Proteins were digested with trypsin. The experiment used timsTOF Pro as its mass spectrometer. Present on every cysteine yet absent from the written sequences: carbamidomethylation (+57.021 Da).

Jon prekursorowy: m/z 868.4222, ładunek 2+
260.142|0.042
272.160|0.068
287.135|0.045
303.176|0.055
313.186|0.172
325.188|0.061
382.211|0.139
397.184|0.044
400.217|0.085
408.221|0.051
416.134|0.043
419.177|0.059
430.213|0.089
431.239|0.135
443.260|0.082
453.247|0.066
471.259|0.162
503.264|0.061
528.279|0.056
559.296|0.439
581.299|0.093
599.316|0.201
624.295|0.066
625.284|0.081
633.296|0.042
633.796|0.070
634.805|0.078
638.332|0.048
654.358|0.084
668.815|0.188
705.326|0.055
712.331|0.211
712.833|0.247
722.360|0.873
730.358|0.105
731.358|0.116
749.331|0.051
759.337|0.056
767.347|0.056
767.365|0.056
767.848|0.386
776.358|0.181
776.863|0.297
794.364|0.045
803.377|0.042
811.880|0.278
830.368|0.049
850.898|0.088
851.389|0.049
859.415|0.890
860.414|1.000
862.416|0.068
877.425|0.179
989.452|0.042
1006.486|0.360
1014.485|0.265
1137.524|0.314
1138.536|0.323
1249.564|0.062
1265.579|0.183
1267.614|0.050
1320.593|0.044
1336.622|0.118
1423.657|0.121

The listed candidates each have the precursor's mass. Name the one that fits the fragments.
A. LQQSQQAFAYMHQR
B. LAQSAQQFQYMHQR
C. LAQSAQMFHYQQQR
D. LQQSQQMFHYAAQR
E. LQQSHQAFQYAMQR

(C)
How many b and y ions match? 2 for A, 15 for B, 22 for C, 2 for D and 4 for E.

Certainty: 0.99
Peak annotations: 303.176: y2, 431.239: y3, 559.296: y4, 722.360: y5, 859.415: y6, 1006.486: y7, 1137.524: y8, 1265.579: y9, 633.296: y9++, 1336.622: y10, 668.815: y10++, 1423.657: y11, 712.331: y11++, 776.358: y12++, 811.880: y13++, 313.186: b3, 400.217: b4, 471.259: b5, 599.316: b6, 730.358: b7, 877.425: b8, 1014.485: b9, 705.326: y5-NH3, 989.452: y7-NH3, 767.848: y12-NH3++, 382.211: b4-H2O, 453.247: b5-H2O, 581.299: b6-H2O, 443.260: a5, 287.135: internal AQS, 712.833: y11++ 13C, 776.863: y12++ 13C, 1138.536: y8 13C